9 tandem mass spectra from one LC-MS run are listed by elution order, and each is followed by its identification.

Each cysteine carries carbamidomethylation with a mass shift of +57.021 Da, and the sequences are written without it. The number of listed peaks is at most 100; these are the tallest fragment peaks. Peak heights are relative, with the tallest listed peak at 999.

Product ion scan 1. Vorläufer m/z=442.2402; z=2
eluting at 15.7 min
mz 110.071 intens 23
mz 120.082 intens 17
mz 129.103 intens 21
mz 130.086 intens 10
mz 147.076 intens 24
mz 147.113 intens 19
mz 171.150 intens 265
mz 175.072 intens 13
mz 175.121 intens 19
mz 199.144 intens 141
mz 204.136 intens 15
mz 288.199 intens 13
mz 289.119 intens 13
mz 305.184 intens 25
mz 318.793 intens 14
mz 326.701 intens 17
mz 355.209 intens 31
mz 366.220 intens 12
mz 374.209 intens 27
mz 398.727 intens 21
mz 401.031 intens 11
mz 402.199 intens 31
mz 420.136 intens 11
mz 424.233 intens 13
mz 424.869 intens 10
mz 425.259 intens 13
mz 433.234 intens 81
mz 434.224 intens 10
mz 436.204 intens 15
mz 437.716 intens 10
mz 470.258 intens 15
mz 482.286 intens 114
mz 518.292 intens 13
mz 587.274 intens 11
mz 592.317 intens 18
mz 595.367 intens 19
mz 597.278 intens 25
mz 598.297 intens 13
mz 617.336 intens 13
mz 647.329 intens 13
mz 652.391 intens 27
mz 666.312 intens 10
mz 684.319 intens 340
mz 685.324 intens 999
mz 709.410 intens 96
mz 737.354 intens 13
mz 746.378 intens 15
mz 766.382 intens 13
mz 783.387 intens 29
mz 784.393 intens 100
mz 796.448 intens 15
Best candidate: SSGGIGHLR
Est. probability: 99%
Other contenders: none in contention
PTMs: none
Molecular formula: C36H62N14O12
Calculated mass: 882.4672 Da
Bonds covered: 8 of 8
Residues the ladder does not order: none
Fragment ions: H immonium 110.071; a2 147.076; b2 175.072; y1 175.121; y2 288.199; b4 289.119; y6++ 326.701; y7++ 355.209; y8++ 398.727; b5 402.199; y3 425.259; precursor-H2O++ 433.234; y4 482.286; y5 595.367; y6 652.391; y7 709.410; y8 796.448

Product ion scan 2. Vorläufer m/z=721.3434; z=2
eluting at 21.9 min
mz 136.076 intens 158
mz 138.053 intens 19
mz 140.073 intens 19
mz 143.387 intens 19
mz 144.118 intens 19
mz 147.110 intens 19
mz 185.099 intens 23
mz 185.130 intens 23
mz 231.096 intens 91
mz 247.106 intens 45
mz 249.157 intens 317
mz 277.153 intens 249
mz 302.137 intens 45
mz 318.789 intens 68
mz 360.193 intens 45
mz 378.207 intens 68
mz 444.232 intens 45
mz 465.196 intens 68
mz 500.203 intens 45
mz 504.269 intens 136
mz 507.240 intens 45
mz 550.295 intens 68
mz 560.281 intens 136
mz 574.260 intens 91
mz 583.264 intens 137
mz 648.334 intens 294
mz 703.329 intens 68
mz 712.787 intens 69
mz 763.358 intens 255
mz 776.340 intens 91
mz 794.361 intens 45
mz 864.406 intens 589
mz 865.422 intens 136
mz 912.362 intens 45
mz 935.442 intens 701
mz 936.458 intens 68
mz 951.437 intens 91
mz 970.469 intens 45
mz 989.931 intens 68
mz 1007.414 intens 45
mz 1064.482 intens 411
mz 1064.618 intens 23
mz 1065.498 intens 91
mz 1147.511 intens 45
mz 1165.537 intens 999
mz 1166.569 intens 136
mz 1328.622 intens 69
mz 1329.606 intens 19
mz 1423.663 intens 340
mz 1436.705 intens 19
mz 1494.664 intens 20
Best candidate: LYTEATDGSSIER
Est. probability: 99%
Other contenders: none in contention
PTMs: none
Molecular formula: C60H96N16O25
Calculated mass: 1440.6733 Da
Bonds covered: 8 of 12
Residues the ladder does not order: G8-S9, S10-R13
Fragment ions: Y immonium 136.076; internal TE 231.096; a2 249.157; b2 277.153; internal TEA 302.137; b3-H2O 360.193; b3 378.207; internal YTEA 465.196; y4 504.269; b4 507.240; b5-H2O 560.281; y11-H2O++ 574.260; y11++ 583.264; y6 648.334; y7 763.358; b7-H2O 776.340; b7 794.361; y8 864.406; y9 935.442; b10-H2O 1007.414; y10 1064.482; y11-H2O 1147.511; y11 1165.537; y12 1328.622

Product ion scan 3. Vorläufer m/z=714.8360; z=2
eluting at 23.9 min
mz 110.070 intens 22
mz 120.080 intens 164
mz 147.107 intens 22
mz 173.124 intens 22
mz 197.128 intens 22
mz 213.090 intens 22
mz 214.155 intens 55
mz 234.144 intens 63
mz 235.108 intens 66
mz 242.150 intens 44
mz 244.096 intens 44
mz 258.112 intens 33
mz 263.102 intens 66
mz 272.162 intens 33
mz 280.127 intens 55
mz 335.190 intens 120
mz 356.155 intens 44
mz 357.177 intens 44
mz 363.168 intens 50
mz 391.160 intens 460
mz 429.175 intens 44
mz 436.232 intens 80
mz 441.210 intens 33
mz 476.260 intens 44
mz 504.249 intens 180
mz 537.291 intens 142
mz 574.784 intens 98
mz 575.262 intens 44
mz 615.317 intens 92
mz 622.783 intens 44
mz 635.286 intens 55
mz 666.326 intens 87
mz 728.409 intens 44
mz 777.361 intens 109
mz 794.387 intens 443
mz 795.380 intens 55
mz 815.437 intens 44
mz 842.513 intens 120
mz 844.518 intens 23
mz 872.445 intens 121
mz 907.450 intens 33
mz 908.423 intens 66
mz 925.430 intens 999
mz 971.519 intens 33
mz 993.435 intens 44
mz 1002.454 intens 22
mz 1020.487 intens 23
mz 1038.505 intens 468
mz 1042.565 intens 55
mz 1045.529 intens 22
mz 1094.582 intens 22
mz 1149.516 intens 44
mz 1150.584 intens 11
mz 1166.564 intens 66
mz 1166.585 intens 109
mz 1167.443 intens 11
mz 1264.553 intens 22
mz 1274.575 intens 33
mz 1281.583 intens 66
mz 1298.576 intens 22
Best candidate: FDQIMQETTTSK
Est. probability: 99%
Other contenders: none in contention
PTMs: none
Molecular formula: C60H97N15O23S
Calculated mass: 1427.6602 Da
Bonds covered: 10 of 11
Residues the ladder does not order: S11-K12
Fragment ions: F immonium 120.080; internal QI-CO 214.155; y2 234.144; a2 235.108; internal QI 242.150; b2 263.102; y3 335.190; internal DQI 357.177; a3 363.168; b3 391.160; y4 436.232; b4 504.249; y5 537.291; y10-H2O++ 574.784; b5 635.286; y6 666.326; y7-NH3 777.361; y7 794.387; y8 925.430; b8 993.435; y9-H2O 1020.487; y9 1038.505; y10 1166.564; b11-H2O 1264.553; y11 1281.583

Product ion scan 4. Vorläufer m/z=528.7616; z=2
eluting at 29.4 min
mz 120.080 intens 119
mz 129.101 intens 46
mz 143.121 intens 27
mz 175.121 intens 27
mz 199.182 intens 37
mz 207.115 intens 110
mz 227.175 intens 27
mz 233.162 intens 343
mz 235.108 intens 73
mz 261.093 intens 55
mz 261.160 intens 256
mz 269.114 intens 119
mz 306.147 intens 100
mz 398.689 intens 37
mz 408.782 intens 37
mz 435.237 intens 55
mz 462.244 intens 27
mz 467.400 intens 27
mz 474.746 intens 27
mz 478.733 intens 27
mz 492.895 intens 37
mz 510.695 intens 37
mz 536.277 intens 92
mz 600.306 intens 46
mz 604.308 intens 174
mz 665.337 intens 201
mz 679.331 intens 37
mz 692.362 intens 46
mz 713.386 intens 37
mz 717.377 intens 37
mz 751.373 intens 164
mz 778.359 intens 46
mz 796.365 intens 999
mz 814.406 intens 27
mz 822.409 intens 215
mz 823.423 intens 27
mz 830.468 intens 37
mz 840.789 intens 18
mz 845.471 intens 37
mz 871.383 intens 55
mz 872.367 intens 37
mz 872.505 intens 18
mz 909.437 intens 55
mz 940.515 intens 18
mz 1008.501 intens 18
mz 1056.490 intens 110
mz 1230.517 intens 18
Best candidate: FIMETPYR
Est. probability: 99%
Other contenders: none in contention
PTMs: none
Molecular formula: C49H73N11O13S
Calculated mass: 1055.5110 Da
Bonds covered: 6 of 7
Residues the ladder does not order: P6-Y7
Fragment ions: F immonium 120.080; y1 175.121; a2 233.162; internal ME 261.093; b2 261.160; y6++ 398.689; y3 435.237; y4 536.277; y5 665.337; y6-H2O 778.359; y6 796.365; y7 909.437

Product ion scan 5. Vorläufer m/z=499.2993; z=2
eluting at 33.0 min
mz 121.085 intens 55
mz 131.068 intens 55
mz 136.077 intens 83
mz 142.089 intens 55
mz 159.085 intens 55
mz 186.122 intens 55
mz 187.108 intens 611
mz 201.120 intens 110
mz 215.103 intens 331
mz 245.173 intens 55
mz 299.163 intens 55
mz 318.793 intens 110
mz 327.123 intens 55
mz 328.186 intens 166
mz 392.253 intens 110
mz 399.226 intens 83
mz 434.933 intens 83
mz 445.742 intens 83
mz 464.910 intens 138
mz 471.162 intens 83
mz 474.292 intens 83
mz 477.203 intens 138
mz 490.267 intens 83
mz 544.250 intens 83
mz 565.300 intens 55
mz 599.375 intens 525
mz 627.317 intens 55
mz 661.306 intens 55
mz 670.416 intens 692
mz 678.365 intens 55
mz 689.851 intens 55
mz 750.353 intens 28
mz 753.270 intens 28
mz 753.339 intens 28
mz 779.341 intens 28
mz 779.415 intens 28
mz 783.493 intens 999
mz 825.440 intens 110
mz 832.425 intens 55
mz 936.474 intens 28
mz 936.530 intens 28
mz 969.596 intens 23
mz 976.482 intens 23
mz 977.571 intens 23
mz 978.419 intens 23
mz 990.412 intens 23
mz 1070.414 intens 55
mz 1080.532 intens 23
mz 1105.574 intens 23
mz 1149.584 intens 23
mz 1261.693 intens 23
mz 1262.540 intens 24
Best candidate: DVLAPELLK
Est. probability: 90%
Other contenders: none in contention
PTMs: none
Molecular formula: C46H80N10O14
Calculated mass: 996.5855 Da
Bonds covered: 3 of 8
Residues the ladder does not order: D1-V2, P5-K9
Fragment ions: a2 187.108; b2 215.103; b3 328.186; y7++ 392.253; b4 399.226; y5 599.375; y6 670.416; y7 783.493

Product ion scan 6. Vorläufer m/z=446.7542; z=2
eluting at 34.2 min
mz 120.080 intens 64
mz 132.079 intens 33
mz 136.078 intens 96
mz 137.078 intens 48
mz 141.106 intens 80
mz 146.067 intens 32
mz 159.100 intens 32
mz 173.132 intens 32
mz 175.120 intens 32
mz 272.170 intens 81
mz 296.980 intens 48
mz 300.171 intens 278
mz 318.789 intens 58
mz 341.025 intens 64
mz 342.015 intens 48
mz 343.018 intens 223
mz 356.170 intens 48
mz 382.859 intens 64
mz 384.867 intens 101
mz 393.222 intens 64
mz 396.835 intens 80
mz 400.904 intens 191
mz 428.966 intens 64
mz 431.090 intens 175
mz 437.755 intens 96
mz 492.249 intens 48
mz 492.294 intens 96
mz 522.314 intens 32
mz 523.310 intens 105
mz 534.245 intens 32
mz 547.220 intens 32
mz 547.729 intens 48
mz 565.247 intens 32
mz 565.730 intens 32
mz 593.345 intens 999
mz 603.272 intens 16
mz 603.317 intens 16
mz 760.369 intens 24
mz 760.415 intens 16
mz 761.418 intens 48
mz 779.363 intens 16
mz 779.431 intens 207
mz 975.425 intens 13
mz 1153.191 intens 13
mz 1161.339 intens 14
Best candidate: IWTVAFR
Est. probability: 99%
Other contenders: none in contention
PTMs: none
Molecular formula: C44H65N11O9
Calculated mass: 891.4967 Da
Bonds covered: 5 of 6
Residues the ladder does not order: A5-F6
Fragment ions: F immonium 120.080; y1 175.120; b2 300.171; y3 393.222; precursor-H2O++ 437.755; y4 492.294; y5 593.345; y6-H2O 761.418; y6 779.431

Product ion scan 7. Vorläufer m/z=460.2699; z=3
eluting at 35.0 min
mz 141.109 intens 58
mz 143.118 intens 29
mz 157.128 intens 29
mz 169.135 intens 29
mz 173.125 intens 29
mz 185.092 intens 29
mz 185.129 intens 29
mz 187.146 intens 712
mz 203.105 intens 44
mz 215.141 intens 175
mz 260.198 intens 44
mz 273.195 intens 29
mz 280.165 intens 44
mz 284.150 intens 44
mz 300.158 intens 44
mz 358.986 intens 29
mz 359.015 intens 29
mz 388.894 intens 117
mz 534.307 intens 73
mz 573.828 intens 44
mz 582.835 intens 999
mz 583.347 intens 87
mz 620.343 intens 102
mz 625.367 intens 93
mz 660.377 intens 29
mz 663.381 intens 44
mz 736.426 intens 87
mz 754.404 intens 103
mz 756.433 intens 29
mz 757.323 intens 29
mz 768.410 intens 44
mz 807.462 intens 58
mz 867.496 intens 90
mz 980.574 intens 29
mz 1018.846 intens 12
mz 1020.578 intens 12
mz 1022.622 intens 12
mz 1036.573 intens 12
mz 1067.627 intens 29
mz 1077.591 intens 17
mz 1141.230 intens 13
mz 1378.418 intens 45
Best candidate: TIPSIIELDHLK
Est. probability: 99%
Other contenders: none in contention
PTMs: none
Molecular formula: C63H107N15O19
Calculated mass: 1377.7868 Da
Bonds covered: 7 of 11
Residues the ladder does not order: T1-I2, L8-H10, L11-K12
Fragment ions: internal PS 185.092; a2 187.146; b2 215.141; y2 260.198; y10+++ 388.894; y9++ 534.307; y10-H2O++ 573.828; y10++ 582.835; y5 625.367; b7-H2O 736.426; y6 754.404; y7 867.496; y8 980.574; y9 1067.627

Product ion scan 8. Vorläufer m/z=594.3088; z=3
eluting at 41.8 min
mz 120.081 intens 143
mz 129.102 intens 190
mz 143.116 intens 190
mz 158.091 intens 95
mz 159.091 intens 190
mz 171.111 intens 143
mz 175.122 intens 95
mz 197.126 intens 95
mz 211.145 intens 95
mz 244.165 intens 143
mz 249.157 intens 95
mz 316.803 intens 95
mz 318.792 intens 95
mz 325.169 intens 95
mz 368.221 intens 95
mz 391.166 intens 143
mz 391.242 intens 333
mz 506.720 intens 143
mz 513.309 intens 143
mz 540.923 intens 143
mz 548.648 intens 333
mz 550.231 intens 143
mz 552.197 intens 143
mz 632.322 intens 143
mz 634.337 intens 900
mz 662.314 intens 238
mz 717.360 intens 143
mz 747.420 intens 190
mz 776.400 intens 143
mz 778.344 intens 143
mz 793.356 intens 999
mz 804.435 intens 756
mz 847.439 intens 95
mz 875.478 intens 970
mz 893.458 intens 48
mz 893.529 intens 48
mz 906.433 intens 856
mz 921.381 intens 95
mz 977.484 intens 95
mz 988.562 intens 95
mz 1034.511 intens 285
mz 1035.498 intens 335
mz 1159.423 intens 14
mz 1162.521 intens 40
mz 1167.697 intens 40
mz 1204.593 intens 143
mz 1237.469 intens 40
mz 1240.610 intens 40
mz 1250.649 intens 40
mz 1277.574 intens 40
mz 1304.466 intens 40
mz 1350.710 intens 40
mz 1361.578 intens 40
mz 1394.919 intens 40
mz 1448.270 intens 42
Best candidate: KLMDSSMLAGLGWFPK
Est. probability: 99%
Other contenders: none in contention
PTMs: none
Molecular formula: C82H129N19O21S2
Calculated mass: 1779.9052 Da
Bonds covered: 9 of 15
Residues the ladder does not order: K1-S6, P15-K16
Fragment ions: F immonium 120.081; y1-H2O 129.102; W immonium 159.091; y2 244.165; y3 391.242; y5 634.337; b6 662.314; y6 747.420; b7 793.356; y7 804.435; y8 875.478; b8 906.433; b9 977.484; y9 988.562; b10 1034.511; b12 1204.593

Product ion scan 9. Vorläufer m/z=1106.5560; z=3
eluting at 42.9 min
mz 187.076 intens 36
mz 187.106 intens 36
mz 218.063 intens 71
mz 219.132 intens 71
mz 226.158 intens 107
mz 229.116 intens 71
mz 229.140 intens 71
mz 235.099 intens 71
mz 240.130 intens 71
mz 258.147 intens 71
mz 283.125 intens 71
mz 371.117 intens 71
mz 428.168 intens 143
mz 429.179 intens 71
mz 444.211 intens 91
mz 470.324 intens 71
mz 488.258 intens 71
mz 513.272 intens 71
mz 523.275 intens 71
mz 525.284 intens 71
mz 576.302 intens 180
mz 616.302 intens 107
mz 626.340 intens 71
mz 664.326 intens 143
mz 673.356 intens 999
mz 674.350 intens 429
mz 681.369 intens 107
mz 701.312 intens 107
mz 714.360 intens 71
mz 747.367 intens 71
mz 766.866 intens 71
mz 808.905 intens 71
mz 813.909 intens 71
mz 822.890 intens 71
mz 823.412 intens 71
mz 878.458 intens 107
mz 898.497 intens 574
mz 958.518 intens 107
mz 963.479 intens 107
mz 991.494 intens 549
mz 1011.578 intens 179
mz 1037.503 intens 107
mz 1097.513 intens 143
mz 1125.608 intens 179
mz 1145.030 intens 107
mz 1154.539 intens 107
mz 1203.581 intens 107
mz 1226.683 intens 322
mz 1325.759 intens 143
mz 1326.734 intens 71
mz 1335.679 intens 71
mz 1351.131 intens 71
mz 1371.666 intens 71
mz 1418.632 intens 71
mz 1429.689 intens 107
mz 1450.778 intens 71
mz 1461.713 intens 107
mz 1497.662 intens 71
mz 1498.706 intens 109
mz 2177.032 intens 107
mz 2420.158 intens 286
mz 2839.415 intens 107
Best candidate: SLRDEYNLPDNTLLCGMVTNLPKPPPYSI
Est. probability: 90%
Other contenders: none in contention
PTMs: only the fixed ones
Molecular formula: C147H233N37O46S2
Calculated mass: 3316.6472 Da
Bonds covered: 12 of 28
Residues the ladder does not order: S1-L8, P9-D10, N11-T12, L13-M17, P22-K23, P26-Y27, S28-I29
Fragment ions: y2 219.132; internal DNTL 444.211; y5 576.302; y6 673.356; b12-NH3++ 701.312; b14-H2O++ 813.909; y8 898.497; b8 991.494; y9 1011.578; b18-H2O++ 1037.503; y10 1125.608; b20-H2O++ 1145.030; b10 1203.581; y11 1226.683; y12 1325.759; b24++ 1371.666; b12 1418.632; b21 2420.158; b25 2839.415

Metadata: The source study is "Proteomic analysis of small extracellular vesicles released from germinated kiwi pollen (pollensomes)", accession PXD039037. Sample species: Actinidia chinensis. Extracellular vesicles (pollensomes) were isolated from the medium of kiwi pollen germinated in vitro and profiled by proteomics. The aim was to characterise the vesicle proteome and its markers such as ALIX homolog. EVs pelleted by ultracentrifugation (100000 g) from germination medium, lysed in RIPA, S-trap trypsin digestion, RP-HPLC (C18 microflow) on TripleTOF 6600+, data-dependent acquisition (Top 30). Sample conditions: material: extracellular vesicles from pollen; treatment: germinated pollen; medium: germination medium (10% sucrose, boric acid, calcium nitrate). The proteins underwent trypsin digestion. Recorded on TripleTOF 6600.